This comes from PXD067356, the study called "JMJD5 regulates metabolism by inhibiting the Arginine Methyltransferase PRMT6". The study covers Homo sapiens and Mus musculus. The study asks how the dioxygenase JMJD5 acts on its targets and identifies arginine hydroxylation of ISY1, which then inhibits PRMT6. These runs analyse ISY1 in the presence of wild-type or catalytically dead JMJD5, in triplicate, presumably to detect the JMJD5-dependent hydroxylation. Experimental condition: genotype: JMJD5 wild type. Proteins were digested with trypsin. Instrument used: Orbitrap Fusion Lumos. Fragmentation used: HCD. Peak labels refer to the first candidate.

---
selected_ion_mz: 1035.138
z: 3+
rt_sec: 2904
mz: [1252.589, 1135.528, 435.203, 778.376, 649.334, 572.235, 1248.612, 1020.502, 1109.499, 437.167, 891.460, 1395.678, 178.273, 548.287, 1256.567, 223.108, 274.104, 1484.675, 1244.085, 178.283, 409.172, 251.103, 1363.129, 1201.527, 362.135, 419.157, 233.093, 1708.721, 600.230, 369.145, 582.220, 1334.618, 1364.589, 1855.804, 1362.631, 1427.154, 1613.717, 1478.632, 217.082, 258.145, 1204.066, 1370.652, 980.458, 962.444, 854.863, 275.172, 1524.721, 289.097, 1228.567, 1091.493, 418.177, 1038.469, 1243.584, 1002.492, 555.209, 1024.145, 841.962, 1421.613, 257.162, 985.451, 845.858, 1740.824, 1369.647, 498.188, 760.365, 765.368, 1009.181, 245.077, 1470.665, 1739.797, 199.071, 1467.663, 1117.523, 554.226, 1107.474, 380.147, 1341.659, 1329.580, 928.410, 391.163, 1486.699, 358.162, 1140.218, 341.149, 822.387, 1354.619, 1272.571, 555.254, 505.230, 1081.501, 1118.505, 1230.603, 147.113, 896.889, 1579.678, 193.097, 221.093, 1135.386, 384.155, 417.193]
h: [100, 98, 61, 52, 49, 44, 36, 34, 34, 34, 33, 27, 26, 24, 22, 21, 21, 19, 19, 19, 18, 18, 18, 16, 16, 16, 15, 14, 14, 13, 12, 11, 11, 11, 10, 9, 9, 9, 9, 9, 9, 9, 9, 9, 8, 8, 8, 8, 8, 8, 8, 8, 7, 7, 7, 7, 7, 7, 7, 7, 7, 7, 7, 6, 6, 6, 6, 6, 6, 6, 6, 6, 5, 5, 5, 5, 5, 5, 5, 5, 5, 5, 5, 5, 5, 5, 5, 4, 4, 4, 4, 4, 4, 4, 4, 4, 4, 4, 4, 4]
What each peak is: y1 at 147.113, y2 at 275.172, y3 at 435.203, y4 at 548.287, y5 at 649.334, y6 at 778.376, y7 at 891.460, y8 at 1020.502, y9 at 1135.528, y10 at 1248.612, y11 at 1395.678, y12 at 1524.721, y20^2 at 1204.066, y21^2 at 1252.589, y23^2 at 1362.631, y24^2 at 1427.154, y25^2 at 1470.665, b2 at 251.103, b3 at 380.147, b4 at 437.167, b5 at 600.230, b9 at 1038.469, b10 at 1201.527, b11 at 1364.589, b12 at 1421.613, b13 at 1478.632, b14 at 1579.678, b15 at 1708.721, b15^2 at 854.863, b16 at 1855.804, y2-18 at 257.162, y2-17 at 258.145, y3-18 at 417.193, y3-17 at 418.177, y6-18 at 760.365, y8-18 at 1002.492, y9-18 at 1117.523, y9-17 at 1118.505, y10-18 at 1230.603, y21-18^2 at 1243.584, y21-17^2 at 1244.085, b2-18 at 233.093, b3-18 at 362.135, b4-18 at 419.157, b5-18 at 582.220, b15-18^2 at 845.858, a2 at 223.108, a4 at 409.172, a5 at 572.235, int GY-28 at 193.097, int SE-18 at 199.071, int SE at 217.082, int GY at 221.093, int DE at 245.077, int SEG at 274.104, int C[+57.0215]Q at 289.097, int IDE at 358.162, int YYG at 384.155, int EFID at 505.230, int PGQRYY at 765.368, y23^2 13C at 1363.129
Candidate peptides:
#1 YSEGYPGQRYYGGTEFIDELETLC[+57.0215]QK 0.99
PTMs: carbamidomethylation on C24 | Matched intensity: 76% | Cleavages seen: 23 of 25 | Protein's organism: Homo sapiens | Order not fixed by the main ion series: G7-R9